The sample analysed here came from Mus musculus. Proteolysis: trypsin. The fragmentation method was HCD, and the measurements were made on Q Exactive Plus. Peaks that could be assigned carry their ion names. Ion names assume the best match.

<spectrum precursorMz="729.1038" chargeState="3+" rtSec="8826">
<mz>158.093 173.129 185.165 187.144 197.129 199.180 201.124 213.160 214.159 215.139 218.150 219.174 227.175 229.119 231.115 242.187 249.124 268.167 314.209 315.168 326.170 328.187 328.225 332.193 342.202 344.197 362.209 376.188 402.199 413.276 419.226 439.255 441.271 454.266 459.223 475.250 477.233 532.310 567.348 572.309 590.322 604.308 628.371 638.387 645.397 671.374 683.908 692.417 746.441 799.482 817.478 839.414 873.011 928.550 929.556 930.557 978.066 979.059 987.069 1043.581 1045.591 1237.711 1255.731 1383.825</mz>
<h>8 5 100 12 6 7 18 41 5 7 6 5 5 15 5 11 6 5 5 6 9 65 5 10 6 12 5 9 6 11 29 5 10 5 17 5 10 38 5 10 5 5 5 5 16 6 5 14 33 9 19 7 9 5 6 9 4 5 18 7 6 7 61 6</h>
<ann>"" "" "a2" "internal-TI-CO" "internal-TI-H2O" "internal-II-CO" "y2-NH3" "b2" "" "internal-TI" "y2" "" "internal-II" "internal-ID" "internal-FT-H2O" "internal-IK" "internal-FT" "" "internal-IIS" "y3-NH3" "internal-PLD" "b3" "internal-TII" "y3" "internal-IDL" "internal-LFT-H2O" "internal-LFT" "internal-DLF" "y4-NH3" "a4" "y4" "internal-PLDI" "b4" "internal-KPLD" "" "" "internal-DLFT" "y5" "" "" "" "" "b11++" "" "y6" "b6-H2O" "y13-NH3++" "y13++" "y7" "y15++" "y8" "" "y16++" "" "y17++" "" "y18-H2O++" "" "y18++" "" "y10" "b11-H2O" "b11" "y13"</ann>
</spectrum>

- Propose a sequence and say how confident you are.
  VIDLFTIKPLDIATIISNAK (99%)

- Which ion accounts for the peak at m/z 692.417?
  Ion: y13++. m/z: 692.417. Corresponds to the last 13 residues (KPLDIATIISNAK), charge 2+.

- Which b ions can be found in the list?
  b2, b3, b4 and b11.